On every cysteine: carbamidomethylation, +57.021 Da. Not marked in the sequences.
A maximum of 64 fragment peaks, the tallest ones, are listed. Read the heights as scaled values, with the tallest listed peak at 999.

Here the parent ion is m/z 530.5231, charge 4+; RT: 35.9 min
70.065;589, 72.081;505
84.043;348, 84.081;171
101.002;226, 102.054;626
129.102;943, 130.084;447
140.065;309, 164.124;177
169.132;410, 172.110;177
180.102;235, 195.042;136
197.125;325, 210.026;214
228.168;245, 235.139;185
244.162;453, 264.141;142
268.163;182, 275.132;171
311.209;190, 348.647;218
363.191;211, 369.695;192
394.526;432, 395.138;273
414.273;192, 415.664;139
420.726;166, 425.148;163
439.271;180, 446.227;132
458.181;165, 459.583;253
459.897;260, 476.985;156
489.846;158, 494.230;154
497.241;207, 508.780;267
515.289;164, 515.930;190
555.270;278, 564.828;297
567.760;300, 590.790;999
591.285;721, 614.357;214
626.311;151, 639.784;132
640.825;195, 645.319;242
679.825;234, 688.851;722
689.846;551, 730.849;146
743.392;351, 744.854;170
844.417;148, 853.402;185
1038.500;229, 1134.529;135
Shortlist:
  VKVSEAQ[Deamidated]PVAAYHHVEEPK 0.98
Elemental formula: C95H147N25O30
Matched intensity: 47%
Bond coverage: 11 of 18
Source protein: Dehydrin ERD10 (L484_011671, W9RF95)
Observed mass: 2118.063 Da
Stretches of unproven order: V1-K2, E5-A6, Y12-H13, H14-E17, P18-K19
Peak identities:
  244.162 y2
  369.695 y6(2+)
  1038.500 y8
  555.270 y9(2+)
  590.790 y10(2+)
  688.851 y12(2+)
  853.402 y15(2+)
  228.168 b2
  164.124 b3(2+)
  414.273 b4
  614.357 b6
  743.392 b7
  420.726 b8(2+)
  129.102 y1-18
  130.084 y1-17
  744.854 y13-17(2+)
  844.417 y15-18(2+)
  363.191 b7-18(2+)
  70.065 imm. P
  72.081 imm. V
  84.043 imm. E-18
  84.081 imm. K-17
  102.054 imm. E

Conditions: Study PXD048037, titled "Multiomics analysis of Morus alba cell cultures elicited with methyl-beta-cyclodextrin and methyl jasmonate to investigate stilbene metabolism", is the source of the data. Source species: Morus alba. Recorded for this sample: material: suspension culture cells; extract: total protein, phenol extraction, tryptic digest. Digestion: trypsin. Setup: 6550 iFunnel Q-TOF LC/MS, CID.